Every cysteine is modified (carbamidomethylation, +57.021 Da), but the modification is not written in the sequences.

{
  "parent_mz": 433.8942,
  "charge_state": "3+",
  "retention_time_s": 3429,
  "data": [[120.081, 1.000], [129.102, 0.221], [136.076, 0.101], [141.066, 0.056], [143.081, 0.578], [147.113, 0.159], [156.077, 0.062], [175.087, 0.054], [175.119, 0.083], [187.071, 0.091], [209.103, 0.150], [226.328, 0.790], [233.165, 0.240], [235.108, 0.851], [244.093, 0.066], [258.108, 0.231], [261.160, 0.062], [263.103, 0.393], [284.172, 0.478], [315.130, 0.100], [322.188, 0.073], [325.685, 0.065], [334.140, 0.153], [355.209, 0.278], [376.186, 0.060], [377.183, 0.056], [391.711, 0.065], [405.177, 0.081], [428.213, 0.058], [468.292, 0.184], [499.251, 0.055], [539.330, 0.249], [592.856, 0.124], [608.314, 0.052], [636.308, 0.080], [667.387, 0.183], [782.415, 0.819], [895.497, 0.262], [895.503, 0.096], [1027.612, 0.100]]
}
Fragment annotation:
147.113: y1
284.172: y2
355.209: y3
468.292: y4
539.330: y5
667.387: y6
782.415: y7
391.711: y7++
895.497: y8
143.081: b2
258.108: b3
405.177: b4
129.102: y1-H2O
325.685: y6-NH3++
377.183: a4
187.071: internal AD
209.103: internal AH
233.165: internal FI-CO
235.108: internal DF-CO
244.093: internal DQ
261.160: internal FI
263.103: internal DF
315.130: internal DQA
322.188: internal LAH
334.140: internal ADF
376.186: internal DFI
428.213: internal IDQA
120.081: F immonium
Plausible peptides:
1) AADFIDQALAHK, 99%
Mods: none
Monoisotopic mass: 1298.6619 Da
Matched intensity: 81%
Organism: Rattus norvegicus
Measured neutral mass: 1298.661 Da
Order taken from the database: none

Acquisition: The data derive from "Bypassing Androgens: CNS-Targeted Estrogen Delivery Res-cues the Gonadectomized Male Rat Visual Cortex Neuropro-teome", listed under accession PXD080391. The specimen is from Rattus norvegicus. Sample conditions: strain: Brown Norway; material: visual cortex. Enzyme: trypsin. What were the spectra measured on? Orbitrap Exploris 480.